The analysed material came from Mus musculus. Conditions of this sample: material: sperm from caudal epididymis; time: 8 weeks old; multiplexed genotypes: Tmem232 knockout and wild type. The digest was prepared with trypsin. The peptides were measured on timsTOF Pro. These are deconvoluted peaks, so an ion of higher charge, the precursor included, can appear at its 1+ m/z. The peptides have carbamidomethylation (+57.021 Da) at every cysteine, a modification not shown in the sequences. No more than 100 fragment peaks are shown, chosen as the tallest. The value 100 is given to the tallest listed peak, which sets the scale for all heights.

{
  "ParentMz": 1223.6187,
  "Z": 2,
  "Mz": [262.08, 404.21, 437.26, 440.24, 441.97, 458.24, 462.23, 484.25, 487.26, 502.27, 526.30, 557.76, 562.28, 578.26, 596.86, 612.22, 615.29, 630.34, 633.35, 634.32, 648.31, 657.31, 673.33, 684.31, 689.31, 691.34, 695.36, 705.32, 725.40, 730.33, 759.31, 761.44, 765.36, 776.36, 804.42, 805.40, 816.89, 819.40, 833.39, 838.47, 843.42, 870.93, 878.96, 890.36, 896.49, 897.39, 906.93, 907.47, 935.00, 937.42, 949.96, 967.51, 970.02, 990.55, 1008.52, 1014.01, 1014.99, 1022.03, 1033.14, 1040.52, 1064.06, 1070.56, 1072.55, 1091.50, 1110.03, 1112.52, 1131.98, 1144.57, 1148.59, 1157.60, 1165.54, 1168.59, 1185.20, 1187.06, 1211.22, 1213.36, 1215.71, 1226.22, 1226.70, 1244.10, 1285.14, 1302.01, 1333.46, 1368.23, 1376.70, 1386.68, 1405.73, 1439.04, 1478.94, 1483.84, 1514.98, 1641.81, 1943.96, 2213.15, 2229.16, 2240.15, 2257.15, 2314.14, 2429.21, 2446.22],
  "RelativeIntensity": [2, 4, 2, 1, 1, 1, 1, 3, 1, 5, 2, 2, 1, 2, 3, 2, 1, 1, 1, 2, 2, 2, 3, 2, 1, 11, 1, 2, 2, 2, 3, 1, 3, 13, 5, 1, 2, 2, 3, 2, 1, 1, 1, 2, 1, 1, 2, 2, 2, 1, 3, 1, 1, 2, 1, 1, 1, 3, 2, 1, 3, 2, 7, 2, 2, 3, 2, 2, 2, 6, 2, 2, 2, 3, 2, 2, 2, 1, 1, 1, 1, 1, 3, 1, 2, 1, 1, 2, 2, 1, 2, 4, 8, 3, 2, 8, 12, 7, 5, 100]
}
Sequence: EKGFDQAPVVNESGAILGMVTLGN, firm
Calculated monoisotopic mass: 2445.2210 Da
Precursor error: +0.8 ppm
Share of listed intensity explained: 57%
Backbone bonds with an ion: 12 of 23
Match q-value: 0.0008
Source protein: Cystathionine beta-synthase (Cbs, Q91WT9)
Position in protein: 436-459
Species: Mus musculus
Precursor neutral mass: 2445.223 Da
Specificity: one end was not made by the enzyme
Order not shown by the fragments: E1-F4, D5-Q6, P8-A15
Interpreted peaks:
404.21: y4
462.23: b4
634.32: y6
673.33: y7-H2O
691.34: y7
705.32: b6
765.36: b15²⁺
776.36: b7
804.42: y8
1022.03: b20²⁺
1072.55: b21²⁺
1148.59: b23-H2O²⁺
1157.60: b23²⁺
1943.96: b19
2229.16: a22
2240.15: b22-NH3
2257.15: b22
2314.14: b23
2446.22: p